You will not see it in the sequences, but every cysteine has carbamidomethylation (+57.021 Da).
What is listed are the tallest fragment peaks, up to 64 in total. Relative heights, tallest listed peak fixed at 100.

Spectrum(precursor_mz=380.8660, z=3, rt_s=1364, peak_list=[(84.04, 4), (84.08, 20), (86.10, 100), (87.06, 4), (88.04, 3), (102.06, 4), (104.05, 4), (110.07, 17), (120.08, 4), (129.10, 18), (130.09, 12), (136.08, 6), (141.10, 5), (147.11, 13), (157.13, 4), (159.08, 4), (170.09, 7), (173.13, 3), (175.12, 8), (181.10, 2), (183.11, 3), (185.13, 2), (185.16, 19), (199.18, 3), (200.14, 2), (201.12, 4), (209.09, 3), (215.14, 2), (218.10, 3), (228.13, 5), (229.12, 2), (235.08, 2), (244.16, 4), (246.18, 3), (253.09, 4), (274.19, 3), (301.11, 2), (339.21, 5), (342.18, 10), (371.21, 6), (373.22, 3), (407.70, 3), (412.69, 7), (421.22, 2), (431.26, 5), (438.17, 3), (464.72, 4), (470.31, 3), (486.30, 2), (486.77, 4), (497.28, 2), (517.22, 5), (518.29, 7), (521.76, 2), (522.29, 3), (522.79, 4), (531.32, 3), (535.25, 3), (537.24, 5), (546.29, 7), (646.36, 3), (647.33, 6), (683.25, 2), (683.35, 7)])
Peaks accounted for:
84.08 imm. K-NH3
86.10 imm. L/I
87.06 imm. N
88.04 imm. D
104.05 imm. M
110.07 imm. H
129.10 y(1)-H2O
130.09 y(1)-NH3
147.11 y(1)
185.16 a(2)
200.14 internal IN-CO
228.13 internal IN
246.18 y(2)
253.09 internal HD
301.11 internal DAN
342.18 y(6)^2
407.70 y(7)^2
431.26 y(4)
438.17 internal HDAN
464.72 y(8)^2
546.29 y(5)
683.35 y(6)
Possible identities:
#1 VINMHDANVK - confident, 99%
Calculated mass: 1139.5757 Da
Mass error: +0.4 ppm
Neutral mass: 1139.576 Da

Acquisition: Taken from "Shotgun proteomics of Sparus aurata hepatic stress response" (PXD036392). The sample was prepared from Sparus aurata. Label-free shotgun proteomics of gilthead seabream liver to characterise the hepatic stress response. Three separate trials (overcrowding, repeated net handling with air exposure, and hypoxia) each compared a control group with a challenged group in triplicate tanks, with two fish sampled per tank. The sample: material: liver; trial: net handling; time: 45 days. Digestion protease: trypsin. Spectra were acquired on Q Exactive.